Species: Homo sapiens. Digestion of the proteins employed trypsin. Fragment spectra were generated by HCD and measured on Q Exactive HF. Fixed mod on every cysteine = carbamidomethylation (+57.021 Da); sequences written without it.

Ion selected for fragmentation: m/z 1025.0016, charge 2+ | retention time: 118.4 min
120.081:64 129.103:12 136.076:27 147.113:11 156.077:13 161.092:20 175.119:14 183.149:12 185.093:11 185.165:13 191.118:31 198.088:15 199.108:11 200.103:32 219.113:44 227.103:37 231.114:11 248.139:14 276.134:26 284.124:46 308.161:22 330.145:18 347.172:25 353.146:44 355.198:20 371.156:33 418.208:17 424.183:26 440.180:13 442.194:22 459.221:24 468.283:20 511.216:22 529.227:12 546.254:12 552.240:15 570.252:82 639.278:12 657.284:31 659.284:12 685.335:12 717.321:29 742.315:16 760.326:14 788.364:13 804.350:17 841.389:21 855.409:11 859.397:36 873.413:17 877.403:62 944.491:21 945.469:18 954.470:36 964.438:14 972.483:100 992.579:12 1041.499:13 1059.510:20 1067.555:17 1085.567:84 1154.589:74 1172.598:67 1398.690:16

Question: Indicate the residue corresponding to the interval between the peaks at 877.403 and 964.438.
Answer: The interval measures 87.035 and matches serine (S), residue mass 87.032.

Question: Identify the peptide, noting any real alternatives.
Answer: LPSGLGCSTVLSPEGSAQFAA (99%)

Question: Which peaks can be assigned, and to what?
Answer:
immonium F 120.081
y2 161.092
a2 183.149
internal-PS 185.093
internal-FA-CO 191.118
internal-PE-CO 199.108
internal-AQ 200.103
internal-FA 219.113
internal-PE 227.103
internal-QF-CO 248.139
internal-QF 276.134
internal-PEG 284.124
y3 308.161
internal-AQF 347.172
b4 355.198
internal-SPEG 371.156
y4-H2O 418.208
internal-PEGSA 442.194
b5 468.283
internal-PEGSAQ 570.252
b7 685.335
b9-H2O 855.409
y9-H2O 859.397
b9 873.413
y9 877.403
a10 944.491
b10-H2O 954.470
y10 964.438
b10 972.483
y11-H2O 1059.510
b11-H2O 1067.555
b11 1085.567
b12-H2O 1154.589
b12 1172.598
b14 1398.690